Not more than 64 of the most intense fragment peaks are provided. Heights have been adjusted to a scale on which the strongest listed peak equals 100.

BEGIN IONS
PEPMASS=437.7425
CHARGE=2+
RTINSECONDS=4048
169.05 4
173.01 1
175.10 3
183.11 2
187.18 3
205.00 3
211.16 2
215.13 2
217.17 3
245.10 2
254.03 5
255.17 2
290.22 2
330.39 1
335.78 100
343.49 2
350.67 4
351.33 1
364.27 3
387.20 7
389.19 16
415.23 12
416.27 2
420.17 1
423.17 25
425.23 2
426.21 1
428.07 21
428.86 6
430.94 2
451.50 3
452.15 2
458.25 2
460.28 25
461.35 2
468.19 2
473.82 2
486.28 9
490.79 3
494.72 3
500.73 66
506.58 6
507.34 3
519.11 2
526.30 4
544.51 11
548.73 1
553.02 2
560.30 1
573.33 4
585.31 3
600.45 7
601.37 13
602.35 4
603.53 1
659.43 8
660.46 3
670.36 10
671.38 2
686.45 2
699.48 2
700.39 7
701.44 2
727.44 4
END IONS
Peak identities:
y1: 175.10
b2-H2O: 187.18
b2: 205.00
y2: 290.22
y6 2+: 335.78
a4: 387.20
y3: 389.19
b4: 415.23
b4 isotope: 416.27
a5: 458.25
y4: 460.28
y4 isotope: 461.35
b5: 486.28
y5: 573.33
b6: 585.31
y6: 670.36
y6 isotope: 671.38
b7: 700.39
b7 isotope: 701.44
y7: 727.44
Candidates, best first:
- FGPIAVDR (99%)
Modifications: none | Molecular formula: C40H63N11O11 | Calculated mass: 873.4709 Da | Error: -0.5 ppm | Intensity explained: 47% | Cleavages seen: 7 of 7 | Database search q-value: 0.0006 | Protein's organism: Pisum sativum | Measured neutral mass: 873.470 Da | Residues whose order the peaks leave open: none

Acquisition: Sample origin: Lathyrus oleraceus. The study compares root proteome responses of a highly symbiotically responsive pea genotype (k-8274) and a low-responsive genotype (k-3358) grown in non-sterile soil. Plants were left uninoculated, given mineral nitrogen, inoculated with rhizobia, or co-inoculated with rhizobia and arbuscular mycorrhizal fungi, and roots were harvested after four weeks. This deposit holds only a subset of runs (control and rhizobia plus AMF). Sample details: strain: k-3358 (low responsive); material: root; treatment: non-inoculated control; time: 4 weeks growth; medium: non-sterile soil. The proteins had been digested by trypsin. How were the spectra acquired? On LTQ Orbitrap, using CID. Fragment masses are of low resolution, good to about 0.5 m/z.